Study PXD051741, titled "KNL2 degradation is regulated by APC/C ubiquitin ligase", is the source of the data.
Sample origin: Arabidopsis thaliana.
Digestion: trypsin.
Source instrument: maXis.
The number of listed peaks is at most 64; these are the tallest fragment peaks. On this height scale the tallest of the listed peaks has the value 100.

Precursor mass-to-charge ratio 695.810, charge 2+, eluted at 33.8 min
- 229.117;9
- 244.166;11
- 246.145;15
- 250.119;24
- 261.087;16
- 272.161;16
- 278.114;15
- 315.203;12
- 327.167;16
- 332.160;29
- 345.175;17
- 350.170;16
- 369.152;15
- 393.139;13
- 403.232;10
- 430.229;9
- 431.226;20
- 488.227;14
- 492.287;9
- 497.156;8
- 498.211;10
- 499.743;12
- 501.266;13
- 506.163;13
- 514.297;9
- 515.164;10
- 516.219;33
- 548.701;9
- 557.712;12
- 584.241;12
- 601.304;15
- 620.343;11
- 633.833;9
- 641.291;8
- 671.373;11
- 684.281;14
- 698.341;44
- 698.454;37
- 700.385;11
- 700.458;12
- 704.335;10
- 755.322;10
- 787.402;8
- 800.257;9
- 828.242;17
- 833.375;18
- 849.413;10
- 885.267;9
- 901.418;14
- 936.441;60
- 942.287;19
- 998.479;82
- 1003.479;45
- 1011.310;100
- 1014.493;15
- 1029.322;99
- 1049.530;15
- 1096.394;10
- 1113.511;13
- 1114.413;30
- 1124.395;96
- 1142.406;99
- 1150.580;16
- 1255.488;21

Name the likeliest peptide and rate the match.
* NYDPDDGLADAPK | 99%

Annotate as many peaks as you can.
y2	244.166
a2	250.119
b2-NH3	261.087
b2	278.114
y3	315.203
b3	393.139
y4	430.229
y10^2+	499.743
y5	501.266
y7	671.373
y9	901.418
y10	998.479
y11	1113.511

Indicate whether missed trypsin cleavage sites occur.
None were missed.

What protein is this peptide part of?
RNA-binding protein-like (Q9FJK5), residues 225 to 237 (not unique: other genes encoding it, 2).